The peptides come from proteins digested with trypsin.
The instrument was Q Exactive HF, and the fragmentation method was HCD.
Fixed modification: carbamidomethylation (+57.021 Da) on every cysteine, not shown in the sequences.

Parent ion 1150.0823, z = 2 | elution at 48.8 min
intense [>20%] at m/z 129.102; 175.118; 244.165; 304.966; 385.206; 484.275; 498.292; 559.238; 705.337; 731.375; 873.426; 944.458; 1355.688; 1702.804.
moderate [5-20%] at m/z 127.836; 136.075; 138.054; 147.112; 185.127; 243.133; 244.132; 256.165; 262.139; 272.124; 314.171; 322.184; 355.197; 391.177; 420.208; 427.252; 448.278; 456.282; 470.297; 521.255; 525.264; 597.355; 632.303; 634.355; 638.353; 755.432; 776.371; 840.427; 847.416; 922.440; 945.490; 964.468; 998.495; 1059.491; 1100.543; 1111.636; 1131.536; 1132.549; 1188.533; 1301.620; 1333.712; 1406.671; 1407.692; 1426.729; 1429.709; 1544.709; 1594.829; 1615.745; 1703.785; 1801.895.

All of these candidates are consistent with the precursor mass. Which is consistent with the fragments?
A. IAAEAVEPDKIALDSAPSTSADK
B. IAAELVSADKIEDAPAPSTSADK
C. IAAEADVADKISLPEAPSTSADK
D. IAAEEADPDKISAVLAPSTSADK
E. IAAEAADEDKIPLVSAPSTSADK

B, that is, IAAELVSADKIEDAPAPSTSADK. Series b and y, matched ions: 10 for A, 24 for B, 10 for C, 10 for D and 10 for E.

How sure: 99%
Peak assignments: [(129.102, "y1-H2O"), (147.112, "y1"), (185.127, "b2"), (243.133, "int. EL"), (244.132, "y2-H2O"), (256.165, "b3"), (262.139, "y2"), (272.124, "int. AAE"), (314.171, "int. AEL"), (385.206, "b4"), (420.208, "y4"), (470.297, "a5"), (498.292, "b5"), (521.255, "y5"), (559.238, "int. PSTSAD"), (597.355, "b6"), (705.337, "y7"), (755.432, "b8"), (776.371, "y8"), (873.426, "y9"), (944.458, "y10"), (1059.491, "y11"), (1111.636, "b11"), (1188.533, "y12"), (1301.620, "y13"), (1355.688, "b13"), (1426.729, "b14"), (1429.709, "y14"), (1594.829, "b16"), (1702.804, "y17"), (1801.895, "y18")]